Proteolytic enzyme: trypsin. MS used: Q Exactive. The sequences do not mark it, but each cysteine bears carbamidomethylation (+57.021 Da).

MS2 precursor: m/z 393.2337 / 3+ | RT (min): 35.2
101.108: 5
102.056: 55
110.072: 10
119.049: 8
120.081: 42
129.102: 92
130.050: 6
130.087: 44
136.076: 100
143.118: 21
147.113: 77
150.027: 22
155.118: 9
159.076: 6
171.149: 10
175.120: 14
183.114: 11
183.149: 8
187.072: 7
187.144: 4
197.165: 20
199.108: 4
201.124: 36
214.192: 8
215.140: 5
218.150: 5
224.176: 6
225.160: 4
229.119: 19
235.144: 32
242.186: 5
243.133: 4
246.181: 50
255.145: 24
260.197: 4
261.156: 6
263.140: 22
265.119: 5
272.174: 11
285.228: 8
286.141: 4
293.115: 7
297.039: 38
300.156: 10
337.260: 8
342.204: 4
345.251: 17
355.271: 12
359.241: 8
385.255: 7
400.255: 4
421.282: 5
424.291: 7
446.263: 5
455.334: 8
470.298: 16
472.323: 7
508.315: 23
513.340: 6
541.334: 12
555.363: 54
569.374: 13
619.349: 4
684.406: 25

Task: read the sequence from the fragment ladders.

The precursor is at m/z 393.2337, its charge is 3+, and its neutral mass is 1176.679 Da.

Take water plus a proton (19.018) as the start and read the y series from the C-terminus:
y1 147.113: +128.095 = K
y2 246.181: +99.068 = V
y3 345.251: +99.070 = V
y4 508.315: +163.064 = Y
From the final y ion to the whole peptide (MH+): 669.37 = an unread stretch

b series, N-terminal end first, starting from the mass of a proton (1.007):
b2 242.186: +241.179 = a gap, perhaps K + L/I
b3 355.271: +113.085 = L/I
b4 470.298: +115.027 = D
b5 541.334: +71.036 = A

Across the two ladders, b 541.334 to the complement of y 508.315: 129.04 = E

Partial sequence: [241.179]LDAEYVVK. Any L could be I.

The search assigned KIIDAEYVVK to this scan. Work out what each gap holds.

- KI: calculated 241.179, observed 241.179
The peptide's calculated mass is 1176.675 Da.

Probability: 99%
Peak assignments: [(101.108, "a1"), (102.056, "immonium E"), (129.102, "y1-H2O"), (130.087, "y1-NH3"), (136.076, "immonium Y"), (147.113, "y1"), (214.192, "a2"), (224.176, "b2-H2O"), (225.160, "b2-NH3"), (242.186, "b2"), (246.181, "y2"), (300.156, "int. IDA"), (337.260, "b3-H2O"), (342.204, "int. IID"), (345.251, "y3"), (355.271, "b3"), (470.298, "b4"), (508.315, "y4"), (513.340, "a5"), (541.334, "b5"), (619.349, "y5-H2O")]
Probably mixed in: VEGLLPR (2+, m/z 392.24): y1 175.120, b2 229.119, y2 272.174, b3 286.141, y3 385.255, y5 555.363, y6 684.406